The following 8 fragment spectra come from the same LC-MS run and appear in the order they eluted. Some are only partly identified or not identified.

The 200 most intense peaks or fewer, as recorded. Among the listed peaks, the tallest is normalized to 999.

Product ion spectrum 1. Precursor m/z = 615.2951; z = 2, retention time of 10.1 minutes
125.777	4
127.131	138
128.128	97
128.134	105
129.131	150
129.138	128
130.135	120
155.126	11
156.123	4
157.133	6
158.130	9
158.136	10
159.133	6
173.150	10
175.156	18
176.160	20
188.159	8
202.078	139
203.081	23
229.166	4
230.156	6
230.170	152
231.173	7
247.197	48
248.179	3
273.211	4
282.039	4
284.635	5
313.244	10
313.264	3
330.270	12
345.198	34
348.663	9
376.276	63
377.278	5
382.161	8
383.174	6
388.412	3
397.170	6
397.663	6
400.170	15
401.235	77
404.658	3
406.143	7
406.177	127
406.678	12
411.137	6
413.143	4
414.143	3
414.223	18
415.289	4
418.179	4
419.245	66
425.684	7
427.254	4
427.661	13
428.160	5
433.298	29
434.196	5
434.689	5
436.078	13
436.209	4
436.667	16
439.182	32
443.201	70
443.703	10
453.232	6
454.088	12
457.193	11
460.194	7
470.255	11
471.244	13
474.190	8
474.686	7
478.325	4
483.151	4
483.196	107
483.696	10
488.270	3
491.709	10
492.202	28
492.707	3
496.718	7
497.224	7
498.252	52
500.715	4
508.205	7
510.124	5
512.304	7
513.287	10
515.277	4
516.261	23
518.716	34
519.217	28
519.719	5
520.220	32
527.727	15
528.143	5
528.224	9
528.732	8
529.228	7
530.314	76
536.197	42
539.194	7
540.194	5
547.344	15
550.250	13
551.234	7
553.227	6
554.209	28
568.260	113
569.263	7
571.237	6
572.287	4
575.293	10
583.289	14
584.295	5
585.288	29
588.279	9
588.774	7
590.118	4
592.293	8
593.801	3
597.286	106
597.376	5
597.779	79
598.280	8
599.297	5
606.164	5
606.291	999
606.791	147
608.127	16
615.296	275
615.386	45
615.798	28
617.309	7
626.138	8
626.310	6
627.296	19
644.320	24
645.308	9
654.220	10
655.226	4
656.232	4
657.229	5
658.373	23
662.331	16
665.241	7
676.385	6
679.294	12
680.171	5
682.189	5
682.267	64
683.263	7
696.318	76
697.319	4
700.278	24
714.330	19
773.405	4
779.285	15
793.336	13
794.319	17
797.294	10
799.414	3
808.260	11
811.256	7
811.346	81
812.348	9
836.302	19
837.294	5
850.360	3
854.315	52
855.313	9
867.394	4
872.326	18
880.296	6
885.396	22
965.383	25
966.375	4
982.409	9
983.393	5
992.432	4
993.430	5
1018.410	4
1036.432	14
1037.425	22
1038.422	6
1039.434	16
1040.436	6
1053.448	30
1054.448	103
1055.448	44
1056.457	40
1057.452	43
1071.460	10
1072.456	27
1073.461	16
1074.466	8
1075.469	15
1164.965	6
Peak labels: none
Interpretation: no confident match

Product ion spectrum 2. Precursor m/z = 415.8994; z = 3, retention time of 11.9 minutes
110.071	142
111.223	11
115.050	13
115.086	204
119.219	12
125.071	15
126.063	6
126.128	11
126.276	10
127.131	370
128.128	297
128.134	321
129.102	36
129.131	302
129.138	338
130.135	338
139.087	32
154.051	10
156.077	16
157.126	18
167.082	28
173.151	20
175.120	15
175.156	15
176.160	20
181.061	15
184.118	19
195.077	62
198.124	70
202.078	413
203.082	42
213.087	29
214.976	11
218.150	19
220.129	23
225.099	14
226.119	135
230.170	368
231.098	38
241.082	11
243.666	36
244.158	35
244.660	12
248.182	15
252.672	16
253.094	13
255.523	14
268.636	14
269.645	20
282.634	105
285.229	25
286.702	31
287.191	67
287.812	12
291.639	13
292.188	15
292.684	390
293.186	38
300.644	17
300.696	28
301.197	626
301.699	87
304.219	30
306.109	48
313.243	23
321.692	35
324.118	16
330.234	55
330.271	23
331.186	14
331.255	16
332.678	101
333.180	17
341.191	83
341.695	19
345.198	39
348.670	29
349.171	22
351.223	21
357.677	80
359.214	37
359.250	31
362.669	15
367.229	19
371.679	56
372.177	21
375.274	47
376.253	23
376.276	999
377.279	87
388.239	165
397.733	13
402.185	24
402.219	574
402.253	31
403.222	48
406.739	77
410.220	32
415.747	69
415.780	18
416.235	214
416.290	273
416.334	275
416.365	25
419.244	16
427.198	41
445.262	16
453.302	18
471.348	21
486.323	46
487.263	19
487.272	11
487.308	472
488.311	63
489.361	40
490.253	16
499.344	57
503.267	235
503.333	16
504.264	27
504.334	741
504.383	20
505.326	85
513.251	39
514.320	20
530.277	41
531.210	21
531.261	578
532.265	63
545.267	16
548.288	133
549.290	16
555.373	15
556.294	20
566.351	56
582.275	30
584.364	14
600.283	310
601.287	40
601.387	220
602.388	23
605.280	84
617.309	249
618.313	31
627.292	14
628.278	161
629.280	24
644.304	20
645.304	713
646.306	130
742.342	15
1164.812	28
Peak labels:
376.276: y1
504.334: y2
252.672: y2++
601.387: y3
301.197: y3++
287.191: b1
402.219: b2
531.261: b3
645.304: b4
359.250: y1-NH3
486.323: y2-H2O
487.308: y2-NH3
244.158: y2-NH3++
584.364: y3-NH3
292.684: y3-NH3++
513.251: b3-H2O
627.292: b4-H2O
628.278: b4-NH3
503.267: a3
617.309: a4
410.220: prec-NH3+++
198.124: int(PQ-CO)
226.119: int(PQ)
230.170: intact tag
126.128: reporter
127.131: reporter
128.128: reporter
128.134: reporter
129.131: reporter
129.138: reporter
130.135: reporter
244.660: y2-NH3++ iso1
293.186: y3-NH3++ iso1
301.699: y3++ iso1
377.279: y1 iso1
403.222: b2 iso1
488.311: y2-NH3 iso1
532.265: b3 iso1
602.388: y3 iso1
618.313: a4 iso1
629.280: b4-NH3 iso1
646.306: b4 iso1
Interpretation: [TMT6plex]-GDENPQK[TMT6plex]
Match probability: 0.80
Also possible: something unlisted (prob. 0.20)

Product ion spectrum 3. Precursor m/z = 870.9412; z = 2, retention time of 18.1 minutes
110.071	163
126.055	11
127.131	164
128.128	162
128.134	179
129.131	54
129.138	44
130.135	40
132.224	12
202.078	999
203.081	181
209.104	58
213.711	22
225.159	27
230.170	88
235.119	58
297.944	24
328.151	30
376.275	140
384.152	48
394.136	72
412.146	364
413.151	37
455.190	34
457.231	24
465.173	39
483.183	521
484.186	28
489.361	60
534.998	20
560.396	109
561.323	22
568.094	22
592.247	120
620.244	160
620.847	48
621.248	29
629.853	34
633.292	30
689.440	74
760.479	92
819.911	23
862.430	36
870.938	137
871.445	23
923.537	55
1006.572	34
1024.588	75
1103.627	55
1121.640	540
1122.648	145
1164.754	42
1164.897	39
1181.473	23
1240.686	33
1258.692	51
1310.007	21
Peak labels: none
Interpretation: unassigned

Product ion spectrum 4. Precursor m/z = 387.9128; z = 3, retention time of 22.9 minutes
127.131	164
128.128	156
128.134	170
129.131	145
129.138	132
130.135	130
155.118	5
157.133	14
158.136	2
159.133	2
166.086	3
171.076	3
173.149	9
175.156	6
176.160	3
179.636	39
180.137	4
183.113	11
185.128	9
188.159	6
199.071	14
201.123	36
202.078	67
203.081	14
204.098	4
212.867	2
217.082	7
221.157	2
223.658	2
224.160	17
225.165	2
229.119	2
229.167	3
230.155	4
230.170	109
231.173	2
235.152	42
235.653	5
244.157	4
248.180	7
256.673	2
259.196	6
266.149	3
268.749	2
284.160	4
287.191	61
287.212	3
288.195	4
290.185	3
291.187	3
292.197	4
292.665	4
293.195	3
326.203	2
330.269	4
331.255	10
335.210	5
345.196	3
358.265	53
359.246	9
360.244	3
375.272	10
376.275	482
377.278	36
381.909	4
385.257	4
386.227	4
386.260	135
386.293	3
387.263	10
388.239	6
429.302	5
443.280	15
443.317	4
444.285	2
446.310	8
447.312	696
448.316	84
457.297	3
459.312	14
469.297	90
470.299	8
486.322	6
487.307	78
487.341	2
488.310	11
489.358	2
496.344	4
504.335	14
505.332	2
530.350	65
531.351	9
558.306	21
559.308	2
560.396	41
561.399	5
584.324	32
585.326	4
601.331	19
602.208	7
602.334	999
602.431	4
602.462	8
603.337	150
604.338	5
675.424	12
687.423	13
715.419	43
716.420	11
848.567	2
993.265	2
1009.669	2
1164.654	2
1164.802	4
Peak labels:
376.275: y1
447.312: y2
224.160: y2++
560.396: y3
675.424: y4
287.191: b1
386.260: b2
487.307: b3
602.334: b4
715.419: b5
359.246: y1-NH3
429.302: y2-H2O
469.297: b3-H2O
584.324: b4-H2O
259.196: a1
358.265: a2
459.312: a3
687.423: a5
381.909: prec-H2O+++
157.133: int(IA-CO)
183.113: int(VT-H2O)
185.128: int(IA)
199.071: int(TD-H2O)
201.123: int(VT)
217.082: int(TD)
229.119: int(DI)
230.170: intact tag
127.131: reporter
128.128: reporter
128.134: reporter
129.131: reporter
129.138: reporter
130.135: reporter
158.136: int(IA-CO) iso1
231.173: intact tag iso1
288.195: b1 iso1
377.278: y1 iso1
387.263: b2 iso1
448.316: y2 iso1
470.299: b3-H2O iso1
488.310: b3 iso1
561.399: y3 iso1
585.326: b4-H2O iso1
603.337: b4 iso1
604.338: b4 iso2
716.420: b5 iso1
Interpretation: [TMT6plex]-GVTDIAK[TMT6plex]
Match probability: 0.90
Mods: a TMT 6/10/11-plex tag on the N-terminus and a TMT 6/10/11-plex tag on K7
Chemical formula: C46[13C]8H94N10[15N]2O15
Calculated mass: 1160.7171 Da
Matched intensity: 89%
Bond coverage: 6 of 6
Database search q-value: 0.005

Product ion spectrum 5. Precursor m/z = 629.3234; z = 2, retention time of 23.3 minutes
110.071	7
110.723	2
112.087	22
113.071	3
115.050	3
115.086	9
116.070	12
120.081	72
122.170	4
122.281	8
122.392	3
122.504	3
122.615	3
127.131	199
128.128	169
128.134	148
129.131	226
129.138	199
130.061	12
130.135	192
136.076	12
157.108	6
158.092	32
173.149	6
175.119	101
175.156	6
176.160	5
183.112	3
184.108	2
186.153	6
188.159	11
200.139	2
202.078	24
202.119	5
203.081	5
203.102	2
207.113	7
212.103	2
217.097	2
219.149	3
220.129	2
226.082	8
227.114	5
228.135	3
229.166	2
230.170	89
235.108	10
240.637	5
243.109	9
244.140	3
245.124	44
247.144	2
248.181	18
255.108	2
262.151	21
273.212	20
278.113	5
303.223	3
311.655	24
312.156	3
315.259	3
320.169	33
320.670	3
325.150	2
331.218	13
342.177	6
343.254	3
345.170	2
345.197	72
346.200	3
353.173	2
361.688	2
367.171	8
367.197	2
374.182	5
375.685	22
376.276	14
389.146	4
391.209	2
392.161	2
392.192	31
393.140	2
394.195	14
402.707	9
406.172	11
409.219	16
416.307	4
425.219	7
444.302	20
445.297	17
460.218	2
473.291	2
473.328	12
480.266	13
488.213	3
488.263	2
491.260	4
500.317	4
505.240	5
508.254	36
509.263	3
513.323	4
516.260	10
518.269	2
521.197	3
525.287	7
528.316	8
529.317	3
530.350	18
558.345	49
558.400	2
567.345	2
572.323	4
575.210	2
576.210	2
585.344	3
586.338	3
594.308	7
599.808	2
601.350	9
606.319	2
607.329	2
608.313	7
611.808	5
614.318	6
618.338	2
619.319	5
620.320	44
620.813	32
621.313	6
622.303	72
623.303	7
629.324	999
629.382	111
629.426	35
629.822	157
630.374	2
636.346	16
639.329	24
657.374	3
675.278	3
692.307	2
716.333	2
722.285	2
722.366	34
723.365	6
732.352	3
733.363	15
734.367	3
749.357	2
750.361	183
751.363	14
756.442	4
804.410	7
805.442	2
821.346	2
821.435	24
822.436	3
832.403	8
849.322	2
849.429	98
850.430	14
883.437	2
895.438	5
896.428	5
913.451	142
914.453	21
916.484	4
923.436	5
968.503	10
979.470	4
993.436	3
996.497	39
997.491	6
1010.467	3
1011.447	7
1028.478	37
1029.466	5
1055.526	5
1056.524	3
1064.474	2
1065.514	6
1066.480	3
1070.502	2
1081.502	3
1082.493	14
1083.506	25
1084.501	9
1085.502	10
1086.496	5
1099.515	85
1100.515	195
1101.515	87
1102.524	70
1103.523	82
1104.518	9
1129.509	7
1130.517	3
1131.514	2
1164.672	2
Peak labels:
175.119: y1
262.151: y2
409.219: y3
636.346: y5
913.451: y7
345.197: b1
622.303: b3
750.361: b4
849.429: b5
996.497: b6
157.108: y1-H2O
158.092: y1-NH3
244.140: y2-H2O
245.124: y2-NH3
391.209: y3-H2O
392.192: y3-NH3
491.260: y4-NH3
618.338: y5-H2O
619.319: y5-NH3
733.363: y6-NH3
895.438: y7-H2O
896.428: y7-NH3
732.352: b4-H2O
832.403: b5-NH3
979.470: b6-NH3
1065.514: b7-H2O
480.266: a2
594.308: a3
722.366: a4
821.435: a5
968.503: a6
620.320: prec-H2O++
620.813: prec-NH3++
629.324: prec++
200.139: int(QV-CO)
207.113: int(FS-CO)
217.097: int(FS-H2O)
219.149: int(VF-CO)
228.135: int(QV)
235.108: int(FS)
243.109: int(NQ)
247.144: int(VF)
278.113: int(YN)
342.177: int(NQV)
406.172: int(YNQ)
505.240: int(YNQV)
112.087: Imm-R-NH3
120.081: Imm-F
136.076: Imm-Y
230.170: intact tag
127.131: reporter
128.128: reporter
128.134: reporter
129.131: reporter
129.138: reporter
130.135: reporter
346.200: b1 iso1
621.313: prec-NH3++ iso1
623.303: b3 iso1
629.822: prec++ iso1
723.365: a4 iso1
734.367: y6-NH3 iso1
751.363: b4 iso1
822.436: a5 iso1
850.430: b5 iso1
914.453: y7 iso1
Interpretation: [TMT6plex]-DYNQVFSR
Match probability: 0.98
Mods: a TMT 6/10/11-plex tag on the N-terminus
Chemical formula: C53[13C]4H85N14[15N]O17
Calculated mass: 1256.6352 Da
Matched intensity: 71%
Bond coverage: 6 of 7
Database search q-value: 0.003

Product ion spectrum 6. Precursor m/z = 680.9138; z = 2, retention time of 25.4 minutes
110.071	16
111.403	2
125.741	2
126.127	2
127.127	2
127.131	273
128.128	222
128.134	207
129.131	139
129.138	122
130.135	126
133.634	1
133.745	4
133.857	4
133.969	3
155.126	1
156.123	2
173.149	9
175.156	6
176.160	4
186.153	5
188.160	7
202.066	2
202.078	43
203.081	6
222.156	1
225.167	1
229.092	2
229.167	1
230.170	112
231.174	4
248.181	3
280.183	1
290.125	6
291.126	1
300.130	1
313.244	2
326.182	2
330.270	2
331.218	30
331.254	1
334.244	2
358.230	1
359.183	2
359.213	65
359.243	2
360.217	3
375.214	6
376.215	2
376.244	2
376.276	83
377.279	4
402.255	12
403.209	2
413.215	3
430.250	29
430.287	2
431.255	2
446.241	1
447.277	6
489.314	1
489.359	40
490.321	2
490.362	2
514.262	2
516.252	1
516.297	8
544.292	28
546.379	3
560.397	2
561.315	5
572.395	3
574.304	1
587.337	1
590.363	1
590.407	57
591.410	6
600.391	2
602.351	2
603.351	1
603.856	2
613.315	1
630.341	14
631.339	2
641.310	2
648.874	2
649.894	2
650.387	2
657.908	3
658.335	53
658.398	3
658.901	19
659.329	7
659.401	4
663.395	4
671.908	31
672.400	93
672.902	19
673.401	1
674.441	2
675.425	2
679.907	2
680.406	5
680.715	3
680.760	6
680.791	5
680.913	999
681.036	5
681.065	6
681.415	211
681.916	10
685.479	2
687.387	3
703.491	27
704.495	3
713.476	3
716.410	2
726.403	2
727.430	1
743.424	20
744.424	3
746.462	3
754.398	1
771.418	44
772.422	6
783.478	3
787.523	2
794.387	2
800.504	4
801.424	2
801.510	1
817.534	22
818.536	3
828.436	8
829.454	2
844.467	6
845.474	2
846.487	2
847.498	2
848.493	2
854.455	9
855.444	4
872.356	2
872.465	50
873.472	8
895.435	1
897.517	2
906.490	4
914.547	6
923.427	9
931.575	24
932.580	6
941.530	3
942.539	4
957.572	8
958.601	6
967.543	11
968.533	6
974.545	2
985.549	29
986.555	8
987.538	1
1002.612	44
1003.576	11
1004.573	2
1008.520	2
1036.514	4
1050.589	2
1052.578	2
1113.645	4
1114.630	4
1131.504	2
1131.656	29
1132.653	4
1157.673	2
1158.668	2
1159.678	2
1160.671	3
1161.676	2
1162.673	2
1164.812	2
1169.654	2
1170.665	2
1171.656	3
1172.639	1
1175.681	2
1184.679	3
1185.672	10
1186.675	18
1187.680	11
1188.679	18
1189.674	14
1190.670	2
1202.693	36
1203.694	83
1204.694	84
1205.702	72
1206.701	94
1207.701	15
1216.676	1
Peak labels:
376.276: y1
489.359: y2
590.407: y3
703.491: y4
817.534: y5
931.575: y6
1002.612: y7
359.213: b1
430.250: b2
544.292: b3
658.335: b4
771.418: b5
872.465: b6
985.549: b7
572.395: y3-H2O
685.479: y4-H2O
800.504: y5-NH3
914.547: y6-NH3
641.310: b4-NH3
754.398: b5-NH3
854.455: b6-H2O
855.444: b6-NH3
967.543: b7-H2O
968.533: b7-NH3
331.218: a1
402.255: a2
516.297: a3
630.341: a4
743.424: a5
844.467: a6
671.908: prec-H2O++
672.400: prec-NH3++
680.913: prec++
229.092: int(NN)
300.130: int(ANN)
413.215: int(ANNL)
230.170: intact tag
126.127: reporter
127.127: reporter
127.131: reporter
128.128: reporter
128.134: reporter
129.131: reporter
129.138: reporter
130.135: reporter
231.174: intact tag iso1
360.217: b1 iso1
377.279: y1 iso1
431.255: b2 iso1
490.362: y2 iso1
591.410: y3 iso1
631.339: a4 iso1
672.902: prec-NH3++ iso1
673.401: prec-NH3++ iso2
681.415: prec++ iso1
681.916: prec++ iso2
704.495: y4 iso1
744.424: a5 iso1
772.422: b5 iso1
801.510: y5-NH3 iso1
818.536: y5 iso1
845.474: a6 iso1
873.472: b6 iso1
932.580: y6 iso1
986.555: b7 iso1
Interpretation: [TMT6plex]-EANNLTLK[TMT6plex]
Match probability: 0.98
Mods: a TMT 6/10/11-plex tag on the N-terminus and a TMT 6/10/11-plex tag on K8
Chemical formula: C54[13C]8H107N13[15N]2O18
Calculated mass: 1359.8128 Da
Matched intensity: 79%
Bond coverage: 7 of 7
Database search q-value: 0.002

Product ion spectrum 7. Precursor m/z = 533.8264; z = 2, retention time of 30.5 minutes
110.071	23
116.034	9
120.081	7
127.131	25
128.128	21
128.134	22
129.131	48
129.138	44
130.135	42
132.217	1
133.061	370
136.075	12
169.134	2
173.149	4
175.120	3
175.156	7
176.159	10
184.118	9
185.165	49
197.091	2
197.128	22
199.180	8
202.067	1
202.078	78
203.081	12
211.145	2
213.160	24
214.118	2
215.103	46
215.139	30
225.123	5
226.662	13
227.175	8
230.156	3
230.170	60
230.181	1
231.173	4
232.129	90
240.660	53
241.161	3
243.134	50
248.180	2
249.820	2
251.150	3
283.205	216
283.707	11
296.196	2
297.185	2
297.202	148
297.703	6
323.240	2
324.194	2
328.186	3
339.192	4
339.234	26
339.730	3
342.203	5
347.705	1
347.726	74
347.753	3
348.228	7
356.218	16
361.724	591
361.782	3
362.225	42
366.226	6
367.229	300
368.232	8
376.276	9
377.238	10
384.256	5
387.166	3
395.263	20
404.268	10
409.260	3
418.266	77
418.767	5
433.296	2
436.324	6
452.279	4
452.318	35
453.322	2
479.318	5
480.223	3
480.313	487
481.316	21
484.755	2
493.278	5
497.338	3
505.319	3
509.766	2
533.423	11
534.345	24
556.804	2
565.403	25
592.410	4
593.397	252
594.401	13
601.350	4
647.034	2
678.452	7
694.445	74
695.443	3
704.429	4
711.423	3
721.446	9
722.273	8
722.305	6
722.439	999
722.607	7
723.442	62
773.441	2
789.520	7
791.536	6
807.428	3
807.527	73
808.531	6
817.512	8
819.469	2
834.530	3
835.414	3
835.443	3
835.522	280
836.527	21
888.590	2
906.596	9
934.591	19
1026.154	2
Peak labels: none
Interpretation: unidentified

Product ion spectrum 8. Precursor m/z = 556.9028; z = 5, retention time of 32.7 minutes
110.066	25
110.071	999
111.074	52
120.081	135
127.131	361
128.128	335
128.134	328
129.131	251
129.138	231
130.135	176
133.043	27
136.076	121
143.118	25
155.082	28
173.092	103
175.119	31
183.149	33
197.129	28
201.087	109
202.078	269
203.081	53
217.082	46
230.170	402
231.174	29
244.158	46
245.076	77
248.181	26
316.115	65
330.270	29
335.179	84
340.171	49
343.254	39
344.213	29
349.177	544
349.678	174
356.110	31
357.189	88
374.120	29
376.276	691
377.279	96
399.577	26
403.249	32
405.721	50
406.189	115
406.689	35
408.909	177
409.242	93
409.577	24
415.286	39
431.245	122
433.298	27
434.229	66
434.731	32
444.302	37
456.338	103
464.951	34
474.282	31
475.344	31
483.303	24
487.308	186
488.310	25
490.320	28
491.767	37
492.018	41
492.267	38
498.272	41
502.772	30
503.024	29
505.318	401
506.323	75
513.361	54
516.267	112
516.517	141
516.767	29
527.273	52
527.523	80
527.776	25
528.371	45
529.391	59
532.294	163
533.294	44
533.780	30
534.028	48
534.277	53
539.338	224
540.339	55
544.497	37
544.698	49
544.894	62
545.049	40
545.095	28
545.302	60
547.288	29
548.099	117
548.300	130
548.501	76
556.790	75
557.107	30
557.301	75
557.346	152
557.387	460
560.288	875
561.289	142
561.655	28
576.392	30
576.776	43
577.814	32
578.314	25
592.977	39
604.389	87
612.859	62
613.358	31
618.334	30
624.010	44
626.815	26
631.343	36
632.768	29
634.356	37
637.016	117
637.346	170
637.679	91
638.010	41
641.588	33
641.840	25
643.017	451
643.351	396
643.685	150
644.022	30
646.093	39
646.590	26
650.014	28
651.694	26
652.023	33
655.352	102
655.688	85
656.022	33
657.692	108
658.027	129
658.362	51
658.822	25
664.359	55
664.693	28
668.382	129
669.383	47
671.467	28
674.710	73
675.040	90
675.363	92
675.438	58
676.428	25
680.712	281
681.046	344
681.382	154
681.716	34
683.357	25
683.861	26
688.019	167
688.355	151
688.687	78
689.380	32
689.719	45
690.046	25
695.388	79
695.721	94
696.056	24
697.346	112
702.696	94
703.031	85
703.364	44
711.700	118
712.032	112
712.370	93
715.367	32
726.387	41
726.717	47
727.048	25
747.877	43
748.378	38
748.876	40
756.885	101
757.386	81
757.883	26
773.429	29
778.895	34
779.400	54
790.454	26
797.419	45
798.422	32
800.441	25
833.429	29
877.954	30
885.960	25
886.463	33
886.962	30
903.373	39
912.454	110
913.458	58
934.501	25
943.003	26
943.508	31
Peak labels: none
Interpretation: no reliable match

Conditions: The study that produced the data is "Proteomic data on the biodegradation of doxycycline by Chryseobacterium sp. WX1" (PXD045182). Origin (species): Chryseobacterium sp. P567. Conditions of this sample: strain: WX1; material: cells; time: 24 h; medium: doxycycline degradation medium. For digestion, trypsin was used. The instrument in this experiment was Orbitrap Exploris 480; ions were fragmented by HCD.